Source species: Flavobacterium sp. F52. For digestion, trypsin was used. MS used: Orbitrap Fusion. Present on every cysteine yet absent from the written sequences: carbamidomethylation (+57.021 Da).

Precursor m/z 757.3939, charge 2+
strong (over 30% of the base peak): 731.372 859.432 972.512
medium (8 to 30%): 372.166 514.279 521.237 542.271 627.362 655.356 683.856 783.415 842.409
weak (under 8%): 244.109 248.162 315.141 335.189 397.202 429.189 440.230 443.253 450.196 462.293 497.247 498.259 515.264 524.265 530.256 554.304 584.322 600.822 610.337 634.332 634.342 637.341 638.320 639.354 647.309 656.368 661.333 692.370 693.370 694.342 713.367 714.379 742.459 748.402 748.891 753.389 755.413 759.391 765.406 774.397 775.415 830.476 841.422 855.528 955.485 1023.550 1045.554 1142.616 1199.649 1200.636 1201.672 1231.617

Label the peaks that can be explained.
450.196 y_4; 521.237 y_5 +A; 634.332 y_6 +L; 731.372 y_7 +P; 859.432 y_8 +Q; 972.512 y_9 +L; 1142.616 y_11 +GL; 1199.649 y_12 +G; 693.370 y_13^2 +W; 315.141 b_3 +AGW; 372.166 b_4 +G; 429.189 b_5 +G; 542.271 b_6 +L; 655.356 b_7 +L; 783.415 b_8 +Q; 713.367 y_7-H2O; 841.422 y_8-H2O; 842.409 y_8-NH3; 955.485 y_9-NH3; 524.265 b_6-H2O; 637.341 b_7-H2O; 765.406 b_8-H2O; 514.279 a_6; 627.362 a_7; 755.413 a_8; 748.402 precursor-H2O^2; 748.891 precursor-NH3^2; 244.109 int. GW

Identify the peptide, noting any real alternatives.
- AGWGGLLQPLADGMK: almost certain